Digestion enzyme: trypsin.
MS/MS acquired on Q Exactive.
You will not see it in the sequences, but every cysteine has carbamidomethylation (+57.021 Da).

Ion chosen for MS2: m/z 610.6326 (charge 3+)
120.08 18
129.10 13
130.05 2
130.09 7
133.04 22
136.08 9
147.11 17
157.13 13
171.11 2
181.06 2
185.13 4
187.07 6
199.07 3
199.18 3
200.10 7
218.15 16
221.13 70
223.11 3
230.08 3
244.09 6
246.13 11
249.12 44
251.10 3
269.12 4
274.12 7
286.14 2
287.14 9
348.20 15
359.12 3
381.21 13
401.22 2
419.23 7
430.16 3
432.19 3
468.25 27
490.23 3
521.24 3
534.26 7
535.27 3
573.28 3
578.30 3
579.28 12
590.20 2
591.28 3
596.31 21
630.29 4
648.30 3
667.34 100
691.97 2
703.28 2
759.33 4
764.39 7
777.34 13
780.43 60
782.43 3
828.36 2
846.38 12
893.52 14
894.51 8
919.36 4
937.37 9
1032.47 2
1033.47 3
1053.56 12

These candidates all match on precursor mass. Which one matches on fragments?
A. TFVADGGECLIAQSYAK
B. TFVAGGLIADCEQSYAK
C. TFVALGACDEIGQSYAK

A fits best. Tally of matched b and y ions: 17 for A, 8 for B and 8 for C.

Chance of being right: 99%
Annotated peaks: 120.08 (immonium F) | 129.10 (y1-H2O) | 130.09 (y1-NH3) | 133.04 (immonium C(cam)) | 136.08 (immonium Y) | 147.11 (y1) | 157.13 (int(IA-CO)) | 171.11 (int(VA)) | 185.13 (int(IA)) | 187.07 (int(AD)) | 200.10 (int(AQ)) | 218.15 (y2) | 221.13 (a2) | 223.11 (int(SY-CO)) | 230.08 (int(DGG)) | 244.09 (int(ADG)) | 246.13 (int(CL-CO)) | 249.12 (b2) | 251.10 (int(SY)) | 269.12 (int(AQS-H2O)) | 274.12 (int(CL)) | 286.14 (int(VAD)) | 287.14 (int(AQS)) | 348.20 (b3) | 359.12 (int(DGGE)) | 381.21 (y3) | 401.22 (b4-H2O) | 419.23 (b4) | 468.25 (y4) | 534.26 (b5) | 573.28 (b6-H2O) | 578.30 (y5-H2O) | 579.28 (y5-NH3) | 591.28 (b6) | 596.31 (y5) | 630.29 (b7-H2O) | 648.30 (b7) | 667.34 (y6) | 759.33 (b8-H2O) | 777.34 (b8) | 780.43 (y7) | 893.52 (y8) | 919.36 (b9-H2O) | 937.37 (b9) | 1053.56 (y9)